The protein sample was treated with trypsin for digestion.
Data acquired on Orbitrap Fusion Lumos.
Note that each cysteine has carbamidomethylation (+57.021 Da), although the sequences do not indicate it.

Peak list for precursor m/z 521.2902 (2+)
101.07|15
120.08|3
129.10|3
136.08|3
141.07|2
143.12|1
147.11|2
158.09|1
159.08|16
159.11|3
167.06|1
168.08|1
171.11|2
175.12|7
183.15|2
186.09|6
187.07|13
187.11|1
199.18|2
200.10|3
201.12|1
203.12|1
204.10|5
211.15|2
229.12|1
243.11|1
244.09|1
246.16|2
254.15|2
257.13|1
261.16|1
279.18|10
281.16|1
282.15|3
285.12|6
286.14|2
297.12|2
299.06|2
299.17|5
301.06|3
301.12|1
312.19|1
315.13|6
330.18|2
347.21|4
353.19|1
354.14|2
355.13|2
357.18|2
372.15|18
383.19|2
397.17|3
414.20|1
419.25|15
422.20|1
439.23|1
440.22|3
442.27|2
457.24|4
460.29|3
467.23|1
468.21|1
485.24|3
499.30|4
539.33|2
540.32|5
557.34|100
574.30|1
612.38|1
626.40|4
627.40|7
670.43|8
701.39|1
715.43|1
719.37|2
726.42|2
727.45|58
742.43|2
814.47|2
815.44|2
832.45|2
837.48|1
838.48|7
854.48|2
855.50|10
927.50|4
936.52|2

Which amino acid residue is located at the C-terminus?
Residue: arginine (R).

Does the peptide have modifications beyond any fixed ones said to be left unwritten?
No modification to report.

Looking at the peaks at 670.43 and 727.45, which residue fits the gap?
The residue matching the gap of 57.02 is glycine (G), residue mass 57.02.

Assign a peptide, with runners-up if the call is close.
1. DAQGLPLTAR (0.99)

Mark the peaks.
175.12	y1 +R
246.16	y2 +A
347.21	y3 +T
460.29	y4 +L
557.34	y5 +P
279.18	y5 2+
670.43	y6 +L
727.45	y7 +G
855.50	y8 +Q
187.07	b2 +DA
315.13	b3 +Q
372.15	b4 +G
485.24	b5 +L
158.09	y1-NH3
330.18	y3-NH3
539.33	y5-H2O
540.32	y5-NH3
838.48	y8-NH3
419.25	y8-H2O 2+
297.12	b3-H2O
354.14	b4-H2O
355.13	b4-NH3
467.23	b5-H2O
468.21	b5-NH3
159.08	a2
457.24	a5
143.12	int(GL-CO)
171.11	int(GL)
183.15	int(LP-CO)
186.09	int(QG)
200.10	int(AQ)
211.15	int(LP)
257.13	int(AQG)
299.17	int(QGL)
312.19	int(PLT)
101.07	Imm-Q

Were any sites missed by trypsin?
No.